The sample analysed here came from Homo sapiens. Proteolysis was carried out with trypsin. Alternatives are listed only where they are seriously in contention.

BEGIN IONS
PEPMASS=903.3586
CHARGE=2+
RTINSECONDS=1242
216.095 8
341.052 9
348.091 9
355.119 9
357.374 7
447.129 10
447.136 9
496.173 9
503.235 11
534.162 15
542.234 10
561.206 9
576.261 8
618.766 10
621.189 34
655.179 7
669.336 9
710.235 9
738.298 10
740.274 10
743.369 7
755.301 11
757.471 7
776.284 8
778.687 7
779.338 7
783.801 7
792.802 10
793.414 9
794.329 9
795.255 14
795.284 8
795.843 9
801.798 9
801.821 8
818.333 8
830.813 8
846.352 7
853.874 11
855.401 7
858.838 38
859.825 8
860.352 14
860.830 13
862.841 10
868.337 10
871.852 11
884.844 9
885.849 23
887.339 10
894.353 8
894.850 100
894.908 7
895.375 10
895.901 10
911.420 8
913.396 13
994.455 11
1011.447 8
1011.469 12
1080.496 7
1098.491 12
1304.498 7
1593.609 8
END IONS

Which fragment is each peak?
447.129 is y3, 534.162 is y4, 621.189 is y5, 795.255 is y7, 216.095 is b2, 1011.469 is b10, 1098.491 is b11, 801.821 is b15^2+, 858.838 is b16^2+, 542.234 is b5-H2O, 794.329 is b8-NH3, 895.375 is b9-NH3, 994.455 is b10-NH3, 1080.496 is b11-H2O, 792.802 is b15-H2O^2+, 894.353 is precursor-H2O^2+, 894.850 is precursor-NH3^2+

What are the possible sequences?
TNWTGHGGTVSSSSY[Phospho]NA 98%